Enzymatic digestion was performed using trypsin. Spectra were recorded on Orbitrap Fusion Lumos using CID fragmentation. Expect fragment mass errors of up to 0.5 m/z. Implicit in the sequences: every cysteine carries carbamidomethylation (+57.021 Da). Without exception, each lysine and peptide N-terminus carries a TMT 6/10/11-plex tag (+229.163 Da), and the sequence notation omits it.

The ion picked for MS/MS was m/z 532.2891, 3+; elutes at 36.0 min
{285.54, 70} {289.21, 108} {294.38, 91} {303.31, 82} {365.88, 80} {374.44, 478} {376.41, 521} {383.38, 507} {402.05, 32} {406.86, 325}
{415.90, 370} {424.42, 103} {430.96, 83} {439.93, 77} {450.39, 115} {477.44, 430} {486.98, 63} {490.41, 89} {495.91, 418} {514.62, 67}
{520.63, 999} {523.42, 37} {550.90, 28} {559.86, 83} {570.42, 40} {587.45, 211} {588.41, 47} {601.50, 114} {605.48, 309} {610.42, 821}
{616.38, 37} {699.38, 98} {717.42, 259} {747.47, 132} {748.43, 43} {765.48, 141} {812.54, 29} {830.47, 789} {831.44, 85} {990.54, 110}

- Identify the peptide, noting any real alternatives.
  AADETLCQTK, probability 99%

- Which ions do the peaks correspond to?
  y3²⁺ 303.31, y1 376.41, y4²⁺ 383.38, b6-H2O²⁺ 406.86, b6²⁺ 415.90, y5-H2O²⁺ 430.96, y5²⁺ 439.93, y2 477.44, b7-H2O²⁺ 486.98, y6²⁺ 490.41, b7²⁺ 495.91, b8-H2O²⁺ 550.90, b8²⁺ 559.86, y3-H2O 587.45, b9-H2O²⁺ 601.50, y3 605.48, b9²⁺ 610.42, b4 616.38, b5-H2O 699.38, b5 717.42, y4-H2O 747.47, y4 765.48, b6-H2O 812.54, b6 830.47, b6 M+1 831.44, b7 990.54

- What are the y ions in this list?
  y1, y2, y3, y4, y5 and y6.

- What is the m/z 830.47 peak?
  The ion at m/z 830.47 is b6, corresponding to the first 6 residues (AADETL), charge 1+.

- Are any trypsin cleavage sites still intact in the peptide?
  None were missed.

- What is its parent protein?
  DNA ligase 3 (LIG3, P49916), residues 923 to 932.